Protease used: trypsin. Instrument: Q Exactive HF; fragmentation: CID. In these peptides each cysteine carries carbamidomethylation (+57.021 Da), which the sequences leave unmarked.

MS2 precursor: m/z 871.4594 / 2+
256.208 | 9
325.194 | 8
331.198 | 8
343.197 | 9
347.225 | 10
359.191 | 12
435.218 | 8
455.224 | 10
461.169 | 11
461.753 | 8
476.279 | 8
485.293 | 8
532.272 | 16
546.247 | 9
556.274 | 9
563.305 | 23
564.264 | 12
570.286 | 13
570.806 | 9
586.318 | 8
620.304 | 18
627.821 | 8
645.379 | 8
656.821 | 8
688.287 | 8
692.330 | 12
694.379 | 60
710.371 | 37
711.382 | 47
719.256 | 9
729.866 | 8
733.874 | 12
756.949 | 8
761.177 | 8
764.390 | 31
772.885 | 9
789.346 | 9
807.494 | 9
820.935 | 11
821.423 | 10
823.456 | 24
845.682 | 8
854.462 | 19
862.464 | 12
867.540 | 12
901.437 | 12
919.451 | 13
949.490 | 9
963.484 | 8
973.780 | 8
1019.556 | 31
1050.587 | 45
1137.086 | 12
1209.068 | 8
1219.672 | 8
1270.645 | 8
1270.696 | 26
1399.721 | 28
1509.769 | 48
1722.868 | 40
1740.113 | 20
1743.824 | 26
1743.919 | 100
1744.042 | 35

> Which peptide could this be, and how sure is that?
TLQEGYNLLFSESLK
Probability: 99%
Could also be: -

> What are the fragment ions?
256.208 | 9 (unassigned)
325.194 | 8 (unassigned)
331.198 | 8 (unassigned)
343.197 | 9 (b3)
347.225 | 10 (y3)
359.191 | 12 (unassigned)
435.218 | 8 (unassigned)
455.224 | 10 (unassigned)
461.169 | 11 (unassigned)
461.753 | 8 (unassigned)
476.279 | 8 (y4)
485.293 | 8 (unassigned)
532.272 | 16 (unassigned)
546.247 | 9 (unassigned)
556.274 | 9 (unassigned)
563.305 | 23 (y5)
564.264 | 12 (unassigned)
570.286 | 13 (unassigned)
570.806 | 9 (unassigned)
586.318 | 8 (unassigned)
620.304 | 18 (unassigned)
627.821 | 8 (unassigned)
645.379 | 8 (unassigned)
656.821 | 8 (unassigned)
688.287 | 8 (unassigned)
692.330 | 12 (b6)
694.379 | 60 (unassigned)
710.371 | 37 (y6)
711.382 | 47 (unassigned)
719.256 | 9 (unassigned)
729.866 | 8 (unassigned)
733.874 | 12 (unassigned)
756.949 | 8 (unassigned)
761.177 | 8 (unassigned)
764.390 | 31 (y13 2+)
772.885 | 9 (unassigned)
789.346 | 9 (b7-NH3)
807.494 | 9 (unassigned)
820.935 | 11 (y14 2+)
821.423 | 10 (unassigned)
823.456 | 24 (y7)
845.682 | 8 (unassigned)
854.462 | 19 (unassigned)
862.464 | 12 (prec-H2O 2+)
867.540 | 12 (unassigned)
901.437 | 12 (b8-H2O)
919.451 | 13 (b8)
949.490 | 9 (unassigned)
963.484 | 8 (unassigned)
973.780 | 8 (unassigned)
1019.556 | 31 (unassigned)
1050.587 | 45 (y9)
1137.086 | 12 (unassigned)
1209.068 | 8 (unassigned)
1219.672 | 8 (unassigned)
1270.645 | 8 (y11)
1270.696 | 26 (unassigned)
1399.721 | 28 (y12)
1509.769 | 48 (y13-H2O)
1722.868 | 40 (unassigned)
1740.113 | 20 (unassigned)
1743.824 | 26 (unassigned)
1743.919 | 100 (unassigned)
1744.042 | 35 (unassigned)

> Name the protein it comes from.
Dystonin (Dst, Q91ZU6), residues 1519 to 1533.